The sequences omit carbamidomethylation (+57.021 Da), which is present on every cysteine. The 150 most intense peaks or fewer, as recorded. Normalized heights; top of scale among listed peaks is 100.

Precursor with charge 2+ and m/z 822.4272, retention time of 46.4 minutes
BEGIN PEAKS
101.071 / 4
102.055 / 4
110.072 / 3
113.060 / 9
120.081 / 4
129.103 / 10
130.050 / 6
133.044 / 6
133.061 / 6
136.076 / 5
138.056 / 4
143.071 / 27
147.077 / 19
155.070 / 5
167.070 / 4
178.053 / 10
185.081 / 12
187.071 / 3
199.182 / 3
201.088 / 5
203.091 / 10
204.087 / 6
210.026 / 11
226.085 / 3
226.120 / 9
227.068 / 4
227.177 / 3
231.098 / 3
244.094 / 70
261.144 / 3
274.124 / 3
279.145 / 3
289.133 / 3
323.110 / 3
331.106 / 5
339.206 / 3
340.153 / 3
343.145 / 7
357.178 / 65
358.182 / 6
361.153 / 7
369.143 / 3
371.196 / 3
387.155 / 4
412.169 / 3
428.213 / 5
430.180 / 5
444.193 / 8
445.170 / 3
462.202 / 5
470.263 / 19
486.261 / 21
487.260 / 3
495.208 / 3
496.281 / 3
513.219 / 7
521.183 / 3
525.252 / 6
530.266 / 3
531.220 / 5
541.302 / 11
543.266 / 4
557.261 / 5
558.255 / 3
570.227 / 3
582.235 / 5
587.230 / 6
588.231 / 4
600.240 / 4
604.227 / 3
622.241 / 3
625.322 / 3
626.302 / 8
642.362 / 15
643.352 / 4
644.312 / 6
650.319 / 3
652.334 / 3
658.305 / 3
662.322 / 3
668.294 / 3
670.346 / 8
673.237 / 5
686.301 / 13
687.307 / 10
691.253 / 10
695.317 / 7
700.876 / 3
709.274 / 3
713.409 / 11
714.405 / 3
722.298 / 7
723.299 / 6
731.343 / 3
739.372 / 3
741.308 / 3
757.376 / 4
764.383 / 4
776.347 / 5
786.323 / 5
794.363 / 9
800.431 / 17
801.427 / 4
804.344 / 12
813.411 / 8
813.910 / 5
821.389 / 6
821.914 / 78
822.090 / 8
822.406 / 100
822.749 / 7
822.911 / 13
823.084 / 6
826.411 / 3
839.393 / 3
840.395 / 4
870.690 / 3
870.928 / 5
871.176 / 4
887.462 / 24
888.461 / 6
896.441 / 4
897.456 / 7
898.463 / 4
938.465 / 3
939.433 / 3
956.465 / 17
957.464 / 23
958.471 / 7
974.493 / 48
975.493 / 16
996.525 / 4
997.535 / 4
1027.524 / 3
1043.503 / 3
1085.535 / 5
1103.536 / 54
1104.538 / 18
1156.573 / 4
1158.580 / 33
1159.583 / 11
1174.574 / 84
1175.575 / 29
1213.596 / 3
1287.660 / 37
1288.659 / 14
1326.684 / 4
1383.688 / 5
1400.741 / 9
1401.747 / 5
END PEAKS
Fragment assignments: y2 (261.144), y4 (486.261), y5 (642.362), y7 (800.431), y8 (887.462), y9 (974.493), y10 (1103.536), y11 (1174.574), y12 (1287.660), y13 (1400.741), y13²⁺ (700.876), b2 (244.094), b3 (357.178), b4 (470.263), b5 (541.302), b6 (670.346), b7 (757.376), b11 (1158.580), b13 (1383.688), y1-H2O (130.050), y3-H2O (371.196), y9-NH3 (957.464), y10-H2O (1085.535), y10-H2O²⁺ (543.266), y11-H2O (1156.573), b2-H2O (226.085), b2-NH3 (227.068), b3-NH3 (340.153), b6-H2O (652.334), b7-H2O (739.372), prec-H2O²⁺ (813.411), int(LL-CO) (199.182), int(AE) (201.088), int(PQ) (226.120), int(LL) (227.177), int(PQL) (339.206), immonium Q (101.071), immonium E (102.055), b3+i (358.182), y7+i (801.427), prec-H2O²⁺+i (813.910), y8+i (888.461), y9-NH3+i (958.471), y9+i (975.493), y10+i (1104.538), b11+i (1159.583), y11+i (1175.575), y12+i (1288.659), y13+i (1401.747)
Matches:
1. DQLLAESSSARPQLE (high)
PTMs: none | Elemental formula: C68H114N20O27 | Calculated monoisotopic mass: 1642.8162 Da | Explained intensity: 50% | Backbone bonds with an ion: 10 of 14 | Protein: Growth/differentiation factor 15 (GDF15, Q99988) | Residues: 167-181 | Order not shown by the fragments: D1-Q2, S9-A10, P12-Q13, L14-E15

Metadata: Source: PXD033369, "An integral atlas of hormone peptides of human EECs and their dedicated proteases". Species: Homo sapiens. Sample conditions: genotype: wild type. Keep in mind that nobody digested this sample with a protease before measuring it. Run on Orbitrap Exploris 480.